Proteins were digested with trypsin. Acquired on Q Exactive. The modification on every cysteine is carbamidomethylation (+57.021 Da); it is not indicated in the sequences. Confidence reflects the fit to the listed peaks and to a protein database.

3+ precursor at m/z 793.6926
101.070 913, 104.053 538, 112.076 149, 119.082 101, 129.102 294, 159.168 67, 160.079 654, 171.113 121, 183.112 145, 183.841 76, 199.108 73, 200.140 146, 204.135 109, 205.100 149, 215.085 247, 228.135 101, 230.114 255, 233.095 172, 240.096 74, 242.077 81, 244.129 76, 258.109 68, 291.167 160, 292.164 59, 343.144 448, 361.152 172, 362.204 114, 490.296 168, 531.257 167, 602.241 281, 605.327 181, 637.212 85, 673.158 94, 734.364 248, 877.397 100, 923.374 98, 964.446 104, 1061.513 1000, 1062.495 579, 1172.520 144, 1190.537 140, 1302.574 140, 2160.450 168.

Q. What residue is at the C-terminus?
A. K = lysine.

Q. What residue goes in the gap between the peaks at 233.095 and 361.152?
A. The gap is 128.057, which matches glutamine (Q), residue mass 128.059.

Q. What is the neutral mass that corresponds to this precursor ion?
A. By the relation M = (m/z − 1.00728) × 3, M is 2378.056 Da.

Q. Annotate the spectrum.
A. {"immonium Q": 101.07, "immonium M": 104.05, "y1-H2O": 129.10, "int. PT-CO": 171.11, "int. PT": 199.11, "int. KA": 200.14, "y2": 204.14, "a2": 205.10, "b2-H2O": 215.09, "int. QV": 228.14, "int. TQ": 230.11, "b2": 233.10, "int. QE-H2O": 240.10, "int. DK": 244.13, "int. QE": 258.11, "y3": 291.17, "b3-H2O": 343.14, "b3": 361.15, "y4": 362.20, "y5": 490.30, "y10²⁺": 531.26, "y6": 605.33, "y7": 734.36, "y9": 964.45, "y10": 1061.51, "y11-H2O": 1172.52, "y11": 1190.54}

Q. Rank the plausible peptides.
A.
1) MTQVDDSGNLQEPTEEDKASGK	0.99